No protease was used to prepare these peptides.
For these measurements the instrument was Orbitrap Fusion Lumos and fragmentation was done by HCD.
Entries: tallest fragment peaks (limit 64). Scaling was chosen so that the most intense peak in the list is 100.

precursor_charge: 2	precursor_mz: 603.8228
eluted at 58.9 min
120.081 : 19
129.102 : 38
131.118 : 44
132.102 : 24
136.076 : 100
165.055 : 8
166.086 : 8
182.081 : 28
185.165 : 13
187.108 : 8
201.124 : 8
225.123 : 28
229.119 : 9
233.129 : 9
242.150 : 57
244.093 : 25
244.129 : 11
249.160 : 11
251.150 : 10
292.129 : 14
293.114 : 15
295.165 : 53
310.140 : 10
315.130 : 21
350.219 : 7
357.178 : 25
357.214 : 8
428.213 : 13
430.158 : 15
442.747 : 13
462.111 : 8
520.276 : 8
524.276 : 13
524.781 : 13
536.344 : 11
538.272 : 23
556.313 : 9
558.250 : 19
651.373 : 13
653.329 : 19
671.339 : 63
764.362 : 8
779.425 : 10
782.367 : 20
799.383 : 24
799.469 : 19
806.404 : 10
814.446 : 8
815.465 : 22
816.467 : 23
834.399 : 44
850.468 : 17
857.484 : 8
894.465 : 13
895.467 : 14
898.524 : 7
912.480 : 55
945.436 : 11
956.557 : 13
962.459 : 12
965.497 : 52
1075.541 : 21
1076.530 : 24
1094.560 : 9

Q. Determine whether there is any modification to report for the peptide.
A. None to report.

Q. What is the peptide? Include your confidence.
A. {"IQDAQDKLYL": "very high, 99%"}

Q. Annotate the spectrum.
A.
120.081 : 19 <?>
129.102 : 38 <?>
131.118 : 44 <?>
132.102 : 24 <y1>
136.076 : 100 <Imm-Y>
165.055 : 8 <?>
166.086 : 8 <?>
182.081 : 28 <?>
185.165 : 13 <?>
187.108 : 8 <?>
201.124 : 8 <?>
225.123 : 28 <b2-NH3>
229.119 : 9 <?>
233.129 : 9 <?>
242.150 : 57 <b2>
244.093 : 25 <int(QD)>
244.129 : 11 <int(DK)>
249.160 : 11 <?>
251.150 : 10 <?>
292.129 : 14 <?>
293.114 : 15 <?>
295.165 : 53 <y2>
310.140 : 10 <?>
315.130 : 21 <int(QDA)>
350.219 : 7 <?>
357.178 : 25 <b3>
357.214 : 8 <int(DKL)>
428.213 : 13 <b4>
430.158 : 15 <int(DAQD)>
442.747 : 13 <?>
462.111 : 8 <?>
520.276 : 8 <int(DKLY)>
524.276 : 13 <?>
524.781 : 13 <?>
536.344 : 11 <y4>
538.272 : 23 <b9(2+)>
556.313 : 9 <?>
558.250 : 19 <?>
651.373 : 13 <y5>
653.329 : 19 <?>
671.339 : 63 <?>
764.362 : 8 <?>
779.425 : 10 <y6>
782.367 : 20 <b7-NH3>
799.383 : 24 <?>
799.469 : 19 <?>
806.404 : 10 <?>
814.446 : 8 <?>
815.465 : 22 <?>
816.467 : 23 <?>
834.399 : 44 <?>
850.468 : 17 <y7>
857.484 : 8 <?>
894.465 : 13 <b8-H2O>
895.467 : 14 <b8-H2O+i>
898.524 : 7 <?>
912.480 : 55 <b8>
945.436 : 11 <?>
956.557 : 13 <?>
962.459 : 12 <?>
965.497 : 52 <y8>
1075.541 : 21 <b9>
1076.530 : 24 <y9-NH3>
1094.560 : 9 <?>